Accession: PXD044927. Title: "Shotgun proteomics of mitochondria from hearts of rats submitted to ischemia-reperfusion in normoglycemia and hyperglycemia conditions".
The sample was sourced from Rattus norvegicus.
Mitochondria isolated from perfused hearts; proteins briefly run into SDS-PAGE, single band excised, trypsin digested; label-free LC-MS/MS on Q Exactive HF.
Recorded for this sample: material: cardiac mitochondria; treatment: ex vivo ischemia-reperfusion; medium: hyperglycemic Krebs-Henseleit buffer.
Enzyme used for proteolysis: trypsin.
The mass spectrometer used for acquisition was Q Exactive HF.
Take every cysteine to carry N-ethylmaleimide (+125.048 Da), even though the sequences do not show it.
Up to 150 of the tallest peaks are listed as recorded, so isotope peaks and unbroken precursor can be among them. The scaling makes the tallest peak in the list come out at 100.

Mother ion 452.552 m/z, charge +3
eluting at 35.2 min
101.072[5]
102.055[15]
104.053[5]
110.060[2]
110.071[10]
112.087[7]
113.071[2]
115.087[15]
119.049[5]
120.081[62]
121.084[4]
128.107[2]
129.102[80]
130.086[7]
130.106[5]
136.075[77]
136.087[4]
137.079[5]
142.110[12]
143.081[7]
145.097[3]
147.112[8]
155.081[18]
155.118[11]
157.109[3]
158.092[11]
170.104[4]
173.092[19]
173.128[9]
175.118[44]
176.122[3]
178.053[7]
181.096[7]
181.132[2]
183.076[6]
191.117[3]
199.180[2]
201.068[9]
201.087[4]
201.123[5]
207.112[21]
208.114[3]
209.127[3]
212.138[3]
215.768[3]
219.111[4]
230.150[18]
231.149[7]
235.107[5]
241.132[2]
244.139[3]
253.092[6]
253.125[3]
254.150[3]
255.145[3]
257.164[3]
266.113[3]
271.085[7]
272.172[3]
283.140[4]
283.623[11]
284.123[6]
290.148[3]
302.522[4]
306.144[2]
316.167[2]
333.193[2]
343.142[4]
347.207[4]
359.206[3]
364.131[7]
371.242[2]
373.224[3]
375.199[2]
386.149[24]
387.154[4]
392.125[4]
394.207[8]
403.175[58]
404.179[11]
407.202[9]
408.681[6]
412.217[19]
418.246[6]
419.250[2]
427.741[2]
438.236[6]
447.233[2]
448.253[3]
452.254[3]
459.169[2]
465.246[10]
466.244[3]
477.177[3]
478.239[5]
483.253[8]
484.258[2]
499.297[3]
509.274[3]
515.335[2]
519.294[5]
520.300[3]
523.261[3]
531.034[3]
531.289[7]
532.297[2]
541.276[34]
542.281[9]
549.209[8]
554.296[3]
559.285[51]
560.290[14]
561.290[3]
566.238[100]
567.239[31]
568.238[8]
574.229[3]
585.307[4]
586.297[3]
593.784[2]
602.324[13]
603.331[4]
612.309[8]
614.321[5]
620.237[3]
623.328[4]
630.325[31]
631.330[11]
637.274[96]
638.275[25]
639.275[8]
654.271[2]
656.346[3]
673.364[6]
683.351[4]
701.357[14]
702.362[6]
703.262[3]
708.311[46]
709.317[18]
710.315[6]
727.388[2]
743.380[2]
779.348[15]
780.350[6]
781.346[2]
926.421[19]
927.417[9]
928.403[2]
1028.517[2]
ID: EATKFAAAYCR
Reliability: very strong
PTMs: only the fixed ones
Cleavages seen: 8 of 10
Precursor neutral mass: 1354.634 Da
Annotation:
| m/z | ion |
|---|---|
| 102.055 | a1 |
| 112.087 | immonium R-NH3 |
| 115.087 | internal AA-CO |
| 120.081 | immonium F |
| 121.084 | immonium F 13C |
| 136.075 | immonium Y |
| 137.079 | immonium Y 13C |
| 143.081 | internal AA |
| 157.109 | y1-H2O |
| 158.092 | y1-NH3 |
| 173.092 | a2 |
| 175.118 | y1 |
| 176.122 | y1 13C |
| 183.076 | b2-H2O |
| 191.117 | internal FA-CO |
| 201.087 | b2 |
| 207.112 | internal AY-CO |
| 208.114 | internal AY-CO 13C |
| 212.138 | internal TK-H2O |
| 219.111 | internal FA |
| 230.150 | internal TK |
| 235.107 | internal AY |
| 283.623 | y3^2+ |
| 284.123 | y3^2+ 13C |
| 290.148 | internal FAA |
| 306.144 | internal AAY |
| 347.207 | internal KFA |
| 364.131 | internal YC-CO |
| 386.149 | y2-NH3 |
| 387.154 | y2-NH3 13C |
| 392.125 | internal YC |
| 403.175 | y2 |
| 404.179 | y2 13C |
| 412.217 | b4-H2O |
| 418.246 | internal KFAA |
| 419.250 | internal KFAA 13C |
| 448.253 | internal ATKF |
| 549.209 | y3-NH3 |
| 559.285 | b5-H2O |
| 560.290 | b5-H2O 13C |
| 561.290 | b5-H2O 13C2 |
| 566.238 | y3 |
| 567.239 | y3 13C |
| 568.238 | y3 13C2 |
| 630.325 | b6-H2O |
| 631.330 | b6-H2O 13C |
| 637.274 | y4 |
| 638.275 | y4 13C |
| 639.275 | y4 13C2 |
| 701.357 | b7-H2O |
| 702.362 | b7-H2O 13C |
| 708.311 | y5 |
| 709.317 | y5 13C |
| 710.315 | y5 13C2 |
| 779.348 | y6 |
| 780.350 | y6 13C |
| 781.346 | y6 13C2 |
| 926.421 | y7 |
| 927.417 | y7 13C |